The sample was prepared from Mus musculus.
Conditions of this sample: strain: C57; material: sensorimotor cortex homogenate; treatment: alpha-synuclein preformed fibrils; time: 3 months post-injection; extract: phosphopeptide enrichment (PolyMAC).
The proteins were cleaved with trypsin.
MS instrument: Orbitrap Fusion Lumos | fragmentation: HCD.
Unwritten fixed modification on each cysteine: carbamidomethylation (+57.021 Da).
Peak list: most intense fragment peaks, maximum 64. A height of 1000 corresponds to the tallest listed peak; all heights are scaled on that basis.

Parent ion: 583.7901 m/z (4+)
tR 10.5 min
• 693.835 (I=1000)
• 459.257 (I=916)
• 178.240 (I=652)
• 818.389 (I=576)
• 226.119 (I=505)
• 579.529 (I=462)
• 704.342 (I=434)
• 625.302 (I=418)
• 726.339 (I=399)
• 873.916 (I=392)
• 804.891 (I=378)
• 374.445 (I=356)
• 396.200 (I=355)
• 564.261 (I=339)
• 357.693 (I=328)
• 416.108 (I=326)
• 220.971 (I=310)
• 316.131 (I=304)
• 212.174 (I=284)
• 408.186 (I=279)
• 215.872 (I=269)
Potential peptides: {"(-17.03)-QQRPPGGNKPQQHGDHQPGSAK": "90%"}
Formula: C97H150N36O32
Calculated mass: 2331.1217 Da
Matched intensity: 54%
Cleavages seen: 6 of 21
From protein: CBP80/20-dependent translation initiation factor (Ctif, Q6PEE2)
Identified fragments: y13^2+ (693.835), y5 (459.257), b8 (818.389), internal PQ (226.119), precursor-17^4+ (579.529), b7 (704.342), b17^3+ (625.302), b15^2+ (804.891), b3 (396.200)